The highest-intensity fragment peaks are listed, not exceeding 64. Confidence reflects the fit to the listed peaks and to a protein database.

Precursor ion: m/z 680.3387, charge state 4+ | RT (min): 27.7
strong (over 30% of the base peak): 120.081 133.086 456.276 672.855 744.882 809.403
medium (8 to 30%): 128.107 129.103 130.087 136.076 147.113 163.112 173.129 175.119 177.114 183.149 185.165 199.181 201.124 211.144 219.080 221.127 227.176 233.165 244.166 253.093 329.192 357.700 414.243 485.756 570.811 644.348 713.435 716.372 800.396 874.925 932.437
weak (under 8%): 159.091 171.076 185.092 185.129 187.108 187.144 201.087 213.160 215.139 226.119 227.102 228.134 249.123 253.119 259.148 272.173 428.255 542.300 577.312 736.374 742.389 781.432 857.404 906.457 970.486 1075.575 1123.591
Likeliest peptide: HDKLTFIDMEGSGFGGDLEALRGPR
Probability correct: 0.99
Mods: none | Molecular formula: C118H184N34O38S | Precursor error: +0.9 ppm | Share of listed intensity explained: 54% | Backbone bonds with an ion: 15 of 24 | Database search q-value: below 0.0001 | From protein: Collagen alpha-1(XVIII) chain (COL18A1, P39060) | Residues the ladder does not order: H1-D2, K3-F6, G16-D17, L18-R22
Peak assignments:
175.119: y1
272.173: y2
329.192: y3
456.276: y8^2
542.300: y10^2
570.811: y11^2
644.348: y12^2
672.855: y13^2
716.372: y14^2
744.882: y15^2
809.403: y16^2
874.925: y17^2
932.437: y18^2
253.093: b2
742.389: b6
485.756: b8^2
781.432: y7-NH3
1123.591: y11-NH3
736.374: y15-NH3^2
800.396: y16-H2O^2
577.312: b5-H2O
185.129: int(AL)
187.144: int(LT-CO)
201.087: int(EA)
215.139: int(LT)
221.127: int(TF-CO)
249.123: int(TF)
120.081: F immonium

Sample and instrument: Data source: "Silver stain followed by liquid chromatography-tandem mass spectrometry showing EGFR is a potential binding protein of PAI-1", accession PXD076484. Organism(s): Homo sapiens. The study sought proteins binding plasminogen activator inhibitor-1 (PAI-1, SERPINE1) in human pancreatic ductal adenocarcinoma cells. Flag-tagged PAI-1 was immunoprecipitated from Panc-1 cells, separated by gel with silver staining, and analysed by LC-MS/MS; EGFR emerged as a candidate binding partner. Experimental condition: strain: Panc-1; material: pancreatic ductal adenocarcinoma cells; treatment: pull-down with bait Flag-PAI-1; extract: anti-Flag immunoprecipitate. Protease: trypsin. Which instrument and fragmentation? Q Exactive Plus and HCD.